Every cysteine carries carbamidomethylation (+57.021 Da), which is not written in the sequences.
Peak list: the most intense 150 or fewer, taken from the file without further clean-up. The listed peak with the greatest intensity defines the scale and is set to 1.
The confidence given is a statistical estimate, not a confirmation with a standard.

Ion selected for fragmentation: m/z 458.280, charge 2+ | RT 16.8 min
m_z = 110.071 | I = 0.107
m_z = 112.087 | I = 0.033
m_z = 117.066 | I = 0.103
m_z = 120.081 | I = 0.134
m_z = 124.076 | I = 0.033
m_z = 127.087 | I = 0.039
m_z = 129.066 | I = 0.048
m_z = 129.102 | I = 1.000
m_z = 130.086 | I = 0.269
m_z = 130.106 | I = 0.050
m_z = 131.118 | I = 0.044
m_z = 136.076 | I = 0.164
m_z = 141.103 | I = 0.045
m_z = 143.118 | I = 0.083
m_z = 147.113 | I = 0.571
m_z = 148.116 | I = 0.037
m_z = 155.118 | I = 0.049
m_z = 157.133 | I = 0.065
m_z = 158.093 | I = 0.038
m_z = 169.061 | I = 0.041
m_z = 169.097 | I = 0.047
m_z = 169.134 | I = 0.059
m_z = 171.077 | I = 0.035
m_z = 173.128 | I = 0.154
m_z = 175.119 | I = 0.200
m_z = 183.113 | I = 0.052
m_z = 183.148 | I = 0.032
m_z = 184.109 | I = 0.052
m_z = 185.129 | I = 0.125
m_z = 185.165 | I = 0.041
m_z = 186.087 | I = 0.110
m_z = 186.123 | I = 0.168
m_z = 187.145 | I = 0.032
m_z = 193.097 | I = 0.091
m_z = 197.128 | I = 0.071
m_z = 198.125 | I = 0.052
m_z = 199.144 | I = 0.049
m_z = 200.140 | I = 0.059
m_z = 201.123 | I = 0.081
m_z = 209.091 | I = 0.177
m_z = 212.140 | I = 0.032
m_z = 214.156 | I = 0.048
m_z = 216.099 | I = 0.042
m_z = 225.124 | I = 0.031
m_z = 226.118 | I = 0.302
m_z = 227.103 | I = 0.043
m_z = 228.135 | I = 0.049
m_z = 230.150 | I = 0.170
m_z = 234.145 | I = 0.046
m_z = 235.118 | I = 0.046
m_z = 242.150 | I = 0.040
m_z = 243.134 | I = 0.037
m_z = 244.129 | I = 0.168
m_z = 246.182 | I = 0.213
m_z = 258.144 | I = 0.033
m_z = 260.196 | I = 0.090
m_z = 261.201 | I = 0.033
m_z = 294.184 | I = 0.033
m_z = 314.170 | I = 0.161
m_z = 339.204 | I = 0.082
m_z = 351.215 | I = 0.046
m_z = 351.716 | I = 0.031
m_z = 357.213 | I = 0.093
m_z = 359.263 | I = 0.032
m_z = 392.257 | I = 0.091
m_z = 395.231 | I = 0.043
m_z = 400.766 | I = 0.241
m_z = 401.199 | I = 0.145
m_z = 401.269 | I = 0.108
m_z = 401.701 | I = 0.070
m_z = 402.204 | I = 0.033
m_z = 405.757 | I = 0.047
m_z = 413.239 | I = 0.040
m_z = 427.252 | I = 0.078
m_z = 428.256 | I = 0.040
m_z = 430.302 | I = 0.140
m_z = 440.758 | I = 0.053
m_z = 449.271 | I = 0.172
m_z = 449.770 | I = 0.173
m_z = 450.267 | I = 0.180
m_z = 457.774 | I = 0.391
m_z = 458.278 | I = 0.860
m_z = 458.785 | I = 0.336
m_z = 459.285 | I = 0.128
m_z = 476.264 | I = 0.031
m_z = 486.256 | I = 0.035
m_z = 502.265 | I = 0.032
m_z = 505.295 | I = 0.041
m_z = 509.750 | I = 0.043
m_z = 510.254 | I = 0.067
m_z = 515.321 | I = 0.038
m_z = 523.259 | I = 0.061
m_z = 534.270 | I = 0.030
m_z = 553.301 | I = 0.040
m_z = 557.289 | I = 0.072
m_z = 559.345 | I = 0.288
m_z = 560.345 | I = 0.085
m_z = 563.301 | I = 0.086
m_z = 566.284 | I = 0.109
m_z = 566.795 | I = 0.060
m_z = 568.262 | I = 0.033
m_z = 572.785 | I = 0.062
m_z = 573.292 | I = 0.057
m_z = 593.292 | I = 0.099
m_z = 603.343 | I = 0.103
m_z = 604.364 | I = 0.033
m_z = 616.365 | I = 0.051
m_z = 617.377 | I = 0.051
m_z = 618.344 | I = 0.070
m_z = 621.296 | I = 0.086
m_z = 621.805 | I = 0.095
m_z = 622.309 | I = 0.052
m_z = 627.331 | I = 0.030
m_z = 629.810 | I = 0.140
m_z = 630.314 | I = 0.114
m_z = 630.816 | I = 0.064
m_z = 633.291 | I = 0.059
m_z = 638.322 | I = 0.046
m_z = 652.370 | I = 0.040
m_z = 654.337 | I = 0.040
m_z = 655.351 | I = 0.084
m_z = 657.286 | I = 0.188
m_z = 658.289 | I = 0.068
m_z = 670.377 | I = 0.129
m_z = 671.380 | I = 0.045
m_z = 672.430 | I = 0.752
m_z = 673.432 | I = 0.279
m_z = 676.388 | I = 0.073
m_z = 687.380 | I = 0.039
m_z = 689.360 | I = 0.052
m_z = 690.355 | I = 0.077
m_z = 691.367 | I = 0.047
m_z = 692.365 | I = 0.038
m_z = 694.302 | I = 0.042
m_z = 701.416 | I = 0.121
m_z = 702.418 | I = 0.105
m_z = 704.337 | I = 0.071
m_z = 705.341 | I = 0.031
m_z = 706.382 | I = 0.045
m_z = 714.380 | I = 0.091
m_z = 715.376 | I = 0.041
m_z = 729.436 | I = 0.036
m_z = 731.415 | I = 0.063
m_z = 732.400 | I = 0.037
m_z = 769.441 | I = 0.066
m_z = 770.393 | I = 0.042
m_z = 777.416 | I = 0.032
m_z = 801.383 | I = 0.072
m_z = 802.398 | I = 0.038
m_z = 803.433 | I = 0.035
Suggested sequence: DKLEALVK
Certainty: near certain
Modifications: none
Chemical formula: C41H74N10O13
Monoisotopic mass: 914.5437 Da
Bond coverage: 7 of 7
Order not shown by the fragments: none
Marked peaks: 129.102 = y1-H2O, 130.086 = y1-NH3, 130.106 = y1-H2O iso1, 147.113 = y1, 148.116 = y1 iso1, 226.118 = b2-H2O, 227.103 = b2-NH3, 235.118 = b4-NH3(2+), 244.129 = b2, 246.182 = y2, 314.170 = LEA internal, 339.204 = b3-H2O, 357.213 = b3, 359.263 = y3, 400.766 = y7(2+), 401.269 = y7(2+) iso1, 413.239 = EALV internal, 427.252 = LEAL internal, 428.256 = LEAL internal iso1, 430.302 = y4, 449.271 = p-H2O(2+), 449.770 = p-NH3(2+), 458.278 = p(2+), 486.256 = b4, 557.289 = b5, 559.345 = y5, 560.345 = y5 iso1, 652.370 = b6-H2O, 670.377 = b6, 671.380 = b6 iso1, 672.430 = y6, 673.432 = y6 iso1, 769.441 = b7

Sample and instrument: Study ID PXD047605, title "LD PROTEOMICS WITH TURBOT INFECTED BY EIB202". The sample comes from Scophthalmus maximus. Sample details: material: liver lipid droplets; time: 48 hours post-injection; treatment: PBS injection (control). Digestion enzyme: trypsin. Instrument used: Q Exactive HF. Fragmentation used: HCD.